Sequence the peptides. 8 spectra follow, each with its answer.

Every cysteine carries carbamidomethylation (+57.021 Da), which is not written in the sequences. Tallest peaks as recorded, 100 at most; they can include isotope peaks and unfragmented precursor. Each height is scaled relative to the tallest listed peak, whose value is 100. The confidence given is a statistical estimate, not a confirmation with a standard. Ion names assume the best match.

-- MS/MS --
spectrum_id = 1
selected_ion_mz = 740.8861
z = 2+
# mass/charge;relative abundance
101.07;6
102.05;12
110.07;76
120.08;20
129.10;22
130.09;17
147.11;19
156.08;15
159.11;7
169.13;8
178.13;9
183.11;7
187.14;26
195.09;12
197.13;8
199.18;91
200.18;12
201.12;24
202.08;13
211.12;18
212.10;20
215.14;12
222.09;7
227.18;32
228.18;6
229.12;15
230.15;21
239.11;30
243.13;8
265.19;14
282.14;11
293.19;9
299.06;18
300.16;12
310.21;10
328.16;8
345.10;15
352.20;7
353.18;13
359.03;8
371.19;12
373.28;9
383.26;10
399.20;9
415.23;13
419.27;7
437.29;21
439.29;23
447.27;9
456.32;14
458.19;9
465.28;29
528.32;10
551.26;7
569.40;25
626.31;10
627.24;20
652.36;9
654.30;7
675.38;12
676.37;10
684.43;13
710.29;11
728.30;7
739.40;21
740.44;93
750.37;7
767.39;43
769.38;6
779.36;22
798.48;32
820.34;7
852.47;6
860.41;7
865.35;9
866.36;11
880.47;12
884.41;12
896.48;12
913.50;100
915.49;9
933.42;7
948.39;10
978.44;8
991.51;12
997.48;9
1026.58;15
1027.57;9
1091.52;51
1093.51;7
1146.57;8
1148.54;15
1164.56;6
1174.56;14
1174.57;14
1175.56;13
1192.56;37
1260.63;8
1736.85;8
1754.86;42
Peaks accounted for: y1 156.08 | y3 328.16 | y4 399.20 | y8 769.38 | y9 884.41 | y10 997.48 | b2 229.12 | b3 300.16 | b4 371.19 | b3-H2O 282.14 | b4-H2O 353.18 | a1 102.05 | a2 201.12 | imm. H 110.07
Proposed peptide: EVAALIDEAAVATAH (0.99)
Calculated monoisotopic mass: 1479.7569 Da | Precursor error: +0.5 ppm | Share of listed intensity explained: 14% | Bond coverage: 9 of 14 | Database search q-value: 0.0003 | Order not fixed by the main ion series: E1-V2, E8-V11, T13-A14

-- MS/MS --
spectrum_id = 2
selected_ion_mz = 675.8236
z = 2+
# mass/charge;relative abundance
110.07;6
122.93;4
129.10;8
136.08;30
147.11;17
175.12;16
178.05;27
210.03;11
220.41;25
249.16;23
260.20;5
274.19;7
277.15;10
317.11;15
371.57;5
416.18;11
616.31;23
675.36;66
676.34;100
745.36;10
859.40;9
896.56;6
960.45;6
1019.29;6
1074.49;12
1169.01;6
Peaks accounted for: y1 175.12 | y6 616.31 | y7 745.36 | y8 859.40 | y9 960.45 | y10 1074.49 | b2 277.15 | a2 249.16 | internal TNEA 416.18 | imm. Y 136.08
Proposed peptide: LYNTNEANANAR (0.99)
Calculated monoisotopic mass: 1349.6324 Da | Precursor error: +0.2 ppm | Share of listed intensity explained: 32% | Bond coverage: 6 of 11 | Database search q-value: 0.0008 | Order not fixed by the main ion series: L1-Y2, A7-A11

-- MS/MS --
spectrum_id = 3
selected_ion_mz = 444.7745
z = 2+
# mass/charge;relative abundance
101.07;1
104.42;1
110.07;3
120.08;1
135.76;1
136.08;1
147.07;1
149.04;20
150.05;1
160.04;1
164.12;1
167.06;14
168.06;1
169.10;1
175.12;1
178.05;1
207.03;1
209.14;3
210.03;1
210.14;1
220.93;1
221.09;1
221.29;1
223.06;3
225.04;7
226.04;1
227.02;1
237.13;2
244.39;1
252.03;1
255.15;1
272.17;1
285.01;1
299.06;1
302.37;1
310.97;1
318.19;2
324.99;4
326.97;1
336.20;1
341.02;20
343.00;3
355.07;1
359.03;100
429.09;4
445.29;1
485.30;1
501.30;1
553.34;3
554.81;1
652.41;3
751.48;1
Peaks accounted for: y1 175.12 | y2 272.17 | y5 553.34 | y6 652.41 | y7 751.48 | b2 237.13 | b3 336.20 | y2-NH3 255.15 | b3-H2O 318.19 | a2 209.14 | imm. H 110.07 | a2 isotope 210.14
Proposed peptide: HVVPAIPR (0.90)
Calculated monoisotopic mass: 887.5341 Da | Precursor error: +0.4 ppm | Share of listed intensity explained: 9% | Bond coverage: 5 of 7 | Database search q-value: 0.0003 | Order not fixed by the main ion series: P4-I6

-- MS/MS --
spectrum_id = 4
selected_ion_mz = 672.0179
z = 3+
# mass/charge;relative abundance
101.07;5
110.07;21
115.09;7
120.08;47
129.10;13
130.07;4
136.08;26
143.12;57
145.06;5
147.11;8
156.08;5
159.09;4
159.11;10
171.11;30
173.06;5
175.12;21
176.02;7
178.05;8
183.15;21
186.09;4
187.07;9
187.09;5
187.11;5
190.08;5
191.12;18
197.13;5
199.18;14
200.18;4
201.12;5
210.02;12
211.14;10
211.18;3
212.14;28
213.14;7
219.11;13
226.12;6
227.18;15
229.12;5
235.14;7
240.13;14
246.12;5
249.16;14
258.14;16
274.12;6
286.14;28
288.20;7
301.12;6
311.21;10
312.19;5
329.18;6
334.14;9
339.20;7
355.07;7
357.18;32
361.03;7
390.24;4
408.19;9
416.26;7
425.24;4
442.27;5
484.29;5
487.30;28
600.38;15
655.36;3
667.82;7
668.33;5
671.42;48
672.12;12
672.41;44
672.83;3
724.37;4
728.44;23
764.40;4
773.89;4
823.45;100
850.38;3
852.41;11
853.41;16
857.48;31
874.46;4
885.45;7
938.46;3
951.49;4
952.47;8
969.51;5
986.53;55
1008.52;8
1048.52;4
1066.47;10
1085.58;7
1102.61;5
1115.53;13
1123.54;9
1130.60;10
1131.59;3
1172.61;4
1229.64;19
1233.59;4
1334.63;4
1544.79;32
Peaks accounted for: y1 147.11 | y4 484.29 | y7 885.45 | y8 1048.52 | y10 1233.59 | y11 1334.63 | y11^2+ 667.82 | y12^2+ 724.37 | y13 1544.79 | b2 171.11 | b3 286.14 | b4 357.18 | y1-H2O 129.10 | a2 143.12 | a3 258.14 | a4 329.18 | internal PLT 312.19 | imm. Q 101.07 | imm. H 110.07 | imm. Y 136.08 | y11^2+ isotope 668.33
Proposed peptide: GIDALPLTGQYTHYSLHK (0.99)
Calculated monoisotopic mass: 2013.0320 Da | Precursor error: -0.1 ppm | Share of listed intensity explained: 25% | Bond coverage: 11 of 17 | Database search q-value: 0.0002 | Order not fixed by the main ion series: G1-I2, G9-Q10, T12-Y14, S15-H17

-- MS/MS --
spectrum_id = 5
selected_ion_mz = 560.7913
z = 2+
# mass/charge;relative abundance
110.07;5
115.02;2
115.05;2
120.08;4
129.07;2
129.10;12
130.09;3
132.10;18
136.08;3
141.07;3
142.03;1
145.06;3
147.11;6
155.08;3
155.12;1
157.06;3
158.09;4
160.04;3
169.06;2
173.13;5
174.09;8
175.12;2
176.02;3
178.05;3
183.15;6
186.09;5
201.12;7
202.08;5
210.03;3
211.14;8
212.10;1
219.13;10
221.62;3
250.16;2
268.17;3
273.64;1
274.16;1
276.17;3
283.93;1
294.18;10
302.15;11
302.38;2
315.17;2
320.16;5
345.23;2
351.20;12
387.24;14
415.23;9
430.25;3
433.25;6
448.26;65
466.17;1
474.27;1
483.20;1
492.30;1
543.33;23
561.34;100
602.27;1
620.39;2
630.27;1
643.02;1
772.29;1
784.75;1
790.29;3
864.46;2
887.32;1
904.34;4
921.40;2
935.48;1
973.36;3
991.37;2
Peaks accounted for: y1 175.12 | y3 345.23 | y4 492.30 | y5 620.39 | y7 864.46 | b2 186.09 | b2-NH3 169.06 | a2 158.09 | imm. F 120.08
Proposed peptide: ANAEDKFLGR (0.90)
Calculated monoisotopic mass: 1119.5673 Da | Precursor error: +0.7 ppm | Share of listed intensity explained: 5% | Bond coverage: 6 of 9 | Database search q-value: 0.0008 | Order not fixed by the main ion series: A1-N2, E4-D5, L8-G9

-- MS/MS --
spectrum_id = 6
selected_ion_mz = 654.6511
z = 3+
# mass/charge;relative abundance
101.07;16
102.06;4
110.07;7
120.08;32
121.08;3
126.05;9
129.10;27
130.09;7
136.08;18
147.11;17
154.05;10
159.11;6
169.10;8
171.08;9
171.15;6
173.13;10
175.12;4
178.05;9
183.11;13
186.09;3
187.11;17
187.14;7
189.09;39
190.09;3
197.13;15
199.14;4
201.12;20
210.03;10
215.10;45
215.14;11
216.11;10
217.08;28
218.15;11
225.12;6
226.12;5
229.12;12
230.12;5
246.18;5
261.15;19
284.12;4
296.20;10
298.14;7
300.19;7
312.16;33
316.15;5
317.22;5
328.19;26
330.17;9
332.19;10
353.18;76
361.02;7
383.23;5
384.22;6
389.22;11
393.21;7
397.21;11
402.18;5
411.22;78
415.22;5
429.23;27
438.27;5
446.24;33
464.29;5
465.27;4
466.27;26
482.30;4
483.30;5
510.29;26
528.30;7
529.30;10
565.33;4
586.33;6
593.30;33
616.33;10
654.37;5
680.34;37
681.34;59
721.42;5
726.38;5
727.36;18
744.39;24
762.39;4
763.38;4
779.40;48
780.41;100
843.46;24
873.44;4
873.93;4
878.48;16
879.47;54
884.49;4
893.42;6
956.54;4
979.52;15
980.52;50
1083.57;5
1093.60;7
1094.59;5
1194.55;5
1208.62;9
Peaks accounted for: y1 147.11 | y2 218.15 | y3 317.22 | y3^2+ 159.11 | y4 464.29 | y7 721.42 | y8 884.49 | y16^2+ 873.44 | b2 217.08 | y1-H2O 129.10 | y1-NH3 130.09 | y2-NH3 201.12 | y3-NH3 300.19 | y14-H2O^2+ 762.39 | a2 189.09 | imm. Q 101.07 | imm. E 102.06 | imm. H 110.07 | imm. F 120.08 | imm. Y 136.08 | imm. F isotope 121.08 | a2 isotope 190.09
Proposed peptide: SEFGGTHYAQYGSLFVAK (0.90)
Calculated monoisotopic mass: 1960.9319 Da | Precursor error: -0.2 ppm | Share of listed intensity explained: 18% | Bond coverage: 7 of 17 | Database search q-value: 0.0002 | Order not fixed by the main ion series: S1-E2, F3-Q10, G12-L14

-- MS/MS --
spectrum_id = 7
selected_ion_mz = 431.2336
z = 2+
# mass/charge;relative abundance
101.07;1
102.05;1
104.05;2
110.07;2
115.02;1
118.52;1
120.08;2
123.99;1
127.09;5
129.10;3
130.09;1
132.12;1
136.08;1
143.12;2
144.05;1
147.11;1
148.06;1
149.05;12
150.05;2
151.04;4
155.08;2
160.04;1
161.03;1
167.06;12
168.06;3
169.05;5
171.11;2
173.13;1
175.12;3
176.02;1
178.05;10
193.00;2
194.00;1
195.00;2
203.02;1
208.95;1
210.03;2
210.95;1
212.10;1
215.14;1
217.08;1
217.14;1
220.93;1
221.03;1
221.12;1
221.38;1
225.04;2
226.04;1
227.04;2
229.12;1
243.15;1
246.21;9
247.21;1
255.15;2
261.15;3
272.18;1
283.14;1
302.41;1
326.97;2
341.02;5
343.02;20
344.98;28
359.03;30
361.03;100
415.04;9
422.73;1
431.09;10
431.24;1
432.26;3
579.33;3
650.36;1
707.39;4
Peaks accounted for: y1 175.12 | y5 579.33 | y7 707.39 | b2 155.08 | b3 212.10 | b4 283.14 | a2 127.09 | a4 255.15 | imm. F 120.08
Proposed peptide: GPGAFTGVR (0.90)
Calculated monoisotopic mass: 860.4505 Da | Precursor error: +2.5 ppm | Share of listed intensity explained: 7% | Bond coverage: 4 of 8 | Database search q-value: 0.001 | Order not fixed by the main ion series: G1-P2, F5-V8

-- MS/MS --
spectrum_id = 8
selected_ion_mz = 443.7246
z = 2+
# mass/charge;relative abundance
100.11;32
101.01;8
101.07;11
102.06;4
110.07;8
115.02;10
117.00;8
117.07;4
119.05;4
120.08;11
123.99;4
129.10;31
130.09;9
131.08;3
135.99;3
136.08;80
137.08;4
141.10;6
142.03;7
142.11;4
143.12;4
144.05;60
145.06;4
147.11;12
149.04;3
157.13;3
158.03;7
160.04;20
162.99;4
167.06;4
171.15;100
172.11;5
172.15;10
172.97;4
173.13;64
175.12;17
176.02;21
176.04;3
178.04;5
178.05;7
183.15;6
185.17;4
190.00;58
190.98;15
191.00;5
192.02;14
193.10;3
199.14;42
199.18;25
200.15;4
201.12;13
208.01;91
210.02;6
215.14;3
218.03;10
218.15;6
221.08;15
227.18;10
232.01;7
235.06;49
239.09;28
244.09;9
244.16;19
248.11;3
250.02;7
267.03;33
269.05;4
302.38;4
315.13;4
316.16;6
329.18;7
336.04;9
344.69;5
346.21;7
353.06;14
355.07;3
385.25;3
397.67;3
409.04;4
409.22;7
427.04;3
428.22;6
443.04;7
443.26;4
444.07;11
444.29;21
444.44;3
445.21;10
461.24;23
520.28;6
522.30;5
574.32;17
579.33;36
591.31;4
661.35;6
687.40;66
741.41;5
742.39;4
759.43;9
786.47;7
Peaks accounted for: y1 175.12 | y3 409.22 | y4 522.30 | y5 579.33 | y6 742.39 | b2 145.06 | a2 117.07 | imm. Y 136.08 | imm. Y isotope 137.08
Proposed peptide: SGYGLAYR (0.90)
Calculated monoisotopic mass: 885.4345 Da | Precursor error: +0.2 ppm | Share of listed intensity explained: 11% | Bond coverage: 5 of 7 | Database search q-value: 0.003 | Order not fixed by the main ion series: S1-G2, A6-Y7

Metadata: Enzyme used for proteolysis: trypsin. Instrument | Orbitrap Fusion. Peaks come from MaxQuant's processed lists, in which most multiply charged fragments are given as 1+.